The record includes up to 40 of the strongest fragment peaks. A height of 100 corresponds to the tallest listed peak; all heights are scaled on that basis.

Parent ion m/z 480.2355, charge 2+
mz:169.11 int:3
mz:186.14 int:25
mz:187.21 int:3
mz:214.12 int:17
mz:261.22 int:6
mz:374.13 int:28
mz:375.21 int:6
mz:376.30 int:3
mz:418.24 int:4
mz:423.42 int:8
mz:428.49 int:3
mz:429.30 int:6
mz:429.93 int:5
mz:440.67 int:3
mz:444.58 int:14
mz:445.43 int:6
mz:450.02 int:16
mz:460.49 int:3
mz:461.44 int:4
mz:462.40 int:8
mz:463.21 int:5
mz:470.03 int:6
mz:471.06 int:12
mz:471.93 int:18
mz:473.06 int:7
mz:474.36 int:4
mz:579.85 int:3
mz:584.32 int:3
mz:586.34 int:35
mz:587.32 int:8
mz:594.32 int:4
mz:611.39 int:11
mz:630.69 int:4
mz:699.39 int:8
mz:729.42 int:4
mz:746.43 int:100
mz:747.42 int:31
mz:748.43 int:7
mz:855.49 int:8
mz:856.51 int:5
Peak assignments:
261.22,y2
586.34,y5
746.43,y6
423.42,y7^2+
214.12,b2
374.13,b3
584.32,b5
699.39,b6
729.42,y6-NH3
186.14,a2
375.21,b3 13C
587.32,y5 13C
747.42,y6 13C
Ranked matches:
1. NVC[+57.0215]PLDNK (secure)
Modified residues: carbamidomethylation on C3
Formula: C39H66N12O14S
Calculated mass: 958.4542 Da
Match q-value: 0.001
From protein: Ring-box_protein_1_-_putative (LINF_210005300, A0A6L0XC55)
Organism: Leishmania infantum

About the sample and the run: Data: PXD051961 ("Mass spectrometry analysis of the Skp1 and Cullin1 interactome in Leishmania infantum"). Organism(s): Leishmania infantum. Digestion: trypsin. The instrument in this experiment was LTQ Orbitrap Velos; ions were fragmented by CID. Fragment tolerance: 0.5 m/z.